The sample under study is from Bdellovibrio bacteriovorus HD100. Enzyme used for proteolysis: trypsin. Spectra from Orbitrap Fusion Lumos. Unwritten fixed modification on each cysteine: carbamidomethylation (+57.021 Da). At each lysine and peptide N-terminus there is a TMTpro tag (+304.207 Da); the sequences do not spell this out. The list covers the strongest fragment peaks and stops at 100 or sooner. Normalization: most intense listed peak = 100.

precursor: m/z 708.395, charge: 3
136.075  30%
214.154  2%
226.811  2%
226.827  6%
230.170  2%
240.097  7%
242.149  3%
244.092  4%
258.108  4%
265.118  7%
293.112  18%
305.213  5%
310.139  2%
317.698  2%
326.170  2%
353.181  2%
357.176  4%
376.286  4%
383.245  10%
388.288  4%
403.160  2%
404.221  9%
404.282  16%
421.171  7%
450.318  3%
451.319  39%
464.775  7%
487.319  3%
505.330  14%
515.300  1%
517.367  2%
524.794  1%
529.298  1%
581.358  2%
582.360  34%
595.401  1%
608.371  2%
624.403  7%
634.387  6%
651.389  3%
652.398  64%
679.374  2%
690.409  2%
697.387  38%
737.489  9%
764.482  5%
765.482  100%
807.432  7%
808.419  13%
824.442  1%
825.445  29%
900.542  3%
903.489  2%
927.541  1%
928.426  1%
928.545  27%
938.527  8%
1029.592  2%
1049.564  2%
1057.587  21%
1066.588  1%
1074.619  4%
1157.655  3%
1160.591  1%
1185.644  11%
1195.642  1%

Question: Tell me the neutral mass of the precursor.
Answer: Using (m/z − 1.00728) × 3, the mass is 2122.163 Da.

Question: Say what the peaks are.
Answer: 451.319 y1; 582.360 y2; 697.387 y3; 825.445 y4; 938.527 y5; 1066.588 y6; 404.282 b1; 505.330 b2; 652.398 b3; 765.482 b4; 928.545 b5; 1057.587 b6; 1185.644 b7; 679.374 y3-18; 807.432 y4-18; 808.419 y4-17; 404.221 y4-18^2; 1049.564 y6-17; 524.794 y6-18^2; 487.319 b2-18; 634.387 b3-18; 376.286 a1; 624.403 a3; 737.489 a4; 1029.592 a6; 1157.655 a7; 214.154 internal-QI-28; 240.097 internal-EQ-18; 242.149 internal-QI; 244.092 internal-QD; 258.108 internal-EQ; 265.118 internal-YE-28; 293.112 internal-YE; 357.176 internal-IQD; 403.160 internal-YEQ-18; 421.171 internal-YEQ; 136.075 Imm-Y; 305.213 cleaved tag

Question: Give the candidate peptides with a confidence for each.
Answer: VTFIYEQIQDMK - 99%